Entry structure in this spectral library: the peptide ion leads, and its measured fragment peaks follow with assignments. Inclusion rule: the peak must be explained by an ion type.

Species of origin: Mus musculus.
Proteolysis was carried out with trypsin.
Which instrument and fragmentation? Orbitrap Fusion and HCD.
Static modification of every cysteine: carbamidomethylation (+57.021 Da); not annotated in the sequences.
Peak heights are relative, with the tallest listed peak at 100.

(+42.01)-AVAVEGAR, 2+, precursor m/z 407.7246
101.071 ... 3 "internal GA-CO" | 102.054 ... 3 "imm E" | 112.087 ... 7 "imm R-NH3" | 114.055 ... 12 "b1"
129.066 ... 3 "internal GA" | 143.118 ... 48 "internal VA-CO" | 157.108 ... 3 "y1-H2O" | 158.092 ... 37 "y1-NH3"
169.061 ... 2 "internal EG-H2O" | 171.113 ... 32 "internal VA" | 175.119 ... 67 "y1" | 185.129 ... 9 "a2"
187.072 ... 4 "internal EG" | 213.123 ... 100 "b2" | 240.097 ... 3 "internal EGA-H2O" | 246.156 ... 4 "y2"
258.108 ... 4 "internal EGA" | 266.147 ... 2 "y5 2+" | 284.160 ... 28 "b3" | 286.149 ... 38 "y3-NH3"
303.177 ... 78 "y3" | 357.177 ... 5 "internal AVEG" | 414.209 ... 12 "y4-H2O" | 415.195 ... 17 "y4-NH3"
432.219 ... 74 "y4" | 512.271 ... 1 "b5" | 513.282 ... 2 "y5-H2O" | 514.260 ... 5 "y5-NH3"
531.287 ... 76 "y5" | 584.315 ... 3 "y6-H2O" | 585.299 ... 5 "y6-NH3" | 602.323 ... 99 "y6"
701.387 ... 7 "y7"
Reliability: 99%

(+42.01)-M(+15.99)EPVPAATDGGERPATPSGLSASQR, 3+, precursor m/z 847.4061
162.058 ... 2 "a1" | 169.098 ... 8 "internal PA" | 169.134 ... 21 "internal PV-CO" | 175.119 ... 6 "y1"
190.053 ... 40 "b1" | 197.129 ... 5 "internal PV" | 209.092 ... 4 "internal EP-H2O" | 227.104 ... 3 "internal EP"
240.135 ... 6 "internal PAA" | 255.099 ... 10 "b2-CH4SO" | 301.084 ... 1 "b2-H2O" | 319.098 ... 11 "b2"
326.174 ... 4 "internal EPV" | 352.156 ... 2 "b3-CH4SO" | 373.188 ... 1 "y3-NH3" | 400.198 ... 2 "internal GGER"
416.153 ... 4 "b3" | 451.739 ... 2 "y9 2+" | 456.216 ... 4 "internal PAATD" | 461.242 ... 1 "y4"
487.226 ... 2 "a4" | 515.223 ... 2 "b4" | 548.284 ... 2 "y5" | 664.364 ... 5 "y13 2+"
718.393 ... 2 "y7" | 757.396 ... 3 "y15 2+" | 776.903 ... 2 "y16-H2O 2+" | 777.396 ... 2 "y16-NH3 2+"
784.397 ... 1 "y24 3+" | 785.907 ... 47 "y16 2+" | 805.417 ... 2 "y8" | 843.423 ... 8 "y17 2+"
855.407 ... 3 "b8" | 885.439 ... 3 "y9-NH3" | 893.948 ... 14 "y18 2+" | 902.478 ... 8 "y9"
929.467 ... 19 "y19 2+" | 956.459 ... 2 "y20-NH3 2+" | 964.987 ... 10 "y20 2+" | 1003.523 ... 3 "y10"
1004.499 ... 7 "y21-H2O 2+" | 1005.003 ... 9 "y21-NH3 2+" | 1013.509 ... 100 "y21 2+" | 1063.041 ... 4 "y22 2+"
1063.546 ... 6 "y22 2+ isotope" | 1102.554 ... 2 "y23-H2O 2+" | 1103.075 ... 3 "y23-NH3 2+" | 1111.565 ... 29 "y23 2+"
1167.076 ... 4 "y24-H2O 2+" | 1171.619 ... 10 "y12" | 1176.085 ... 5 "y24 2+" | 1176.588 ... 9 "y24 2+ isotope"
Reliability: 99%

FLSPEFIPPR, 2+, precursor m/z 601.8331
120.080 ... 76 "imm F" | 157.097 ... 28 "internal SP-CO" | 173.128 ... 6 "internal LS-CO" | 175.118 ... 33 "y1"
185.091 ... 19 "internal SP" | 199.107 ... 25 "internal PE-CO" | 201.123 ... 12 "internal LS" | 227.102 ... 35 "internal PE"
233.165 ... 82 "a2" | 261.160 ... 38 "b2" | 272.172 ... 9 "y2" | 277.117 ... 5 "internal EF"
296.125 ... 11 "internal SPE-H2O" | 314.136 ... 13 "internal SPE" | 348.190 ... 7 "b3" | 351.213 ... 10 "y3-H2O"
352.198 ... 32 "y3-NH3" | 369.225 ... 100 "y3" | 374.169 ... 24 "internal PEF" | 428.241 ... 20 "y7 2+"
482.309 ... 28 "y4" | 487.254 ... 7 "internal PEFI" | 629.379 ... 65 "y5" | 758.419 ... 39 "y6"
855.473 ... 65 "y7" | 942.505 ... 62 "y8" | 1055.583 ... 6 "y9"
Reliability: 99%

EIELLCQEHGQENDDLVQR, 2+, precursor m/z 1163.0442
175.118 ... 32 "y1" | 215.138 ... 21 "a2" | 225.121 ... 15 "b2-H2O" | 243.135 ... 32 "b2"
286.150 ... 9 "y2-NH3" | 303.178 ... 13 "y2" | 354.168 ... 23 "b3-H2O" | 356.221 ... 11 "internal IEL"
372.178 ... 53 "b3" | 402.245 ... 12 "y3" | 457.265 ... 10 "a4" | 467.253 ... 21 "b4-H2O"
485.264 ... 42 "b4" | 515.331 ... 59 "y4" | 598.334 ... 13 "b5" | 630.358 ... 51 "y5"
745.384 ... 12 "y6" | 859.418 ... 18 "y7" | 988.483 ... 24 "y8" | 1152.530 ... 13 "b9"
1154.552 ... 20 "precursor-NH3 2+" | 1173.549 ... 100 "y10" | 1310.604 ... 62 "y11" | 1439.657 ... 22 "y12"
1727.730 ... 19 "y14"
Reliability: 99%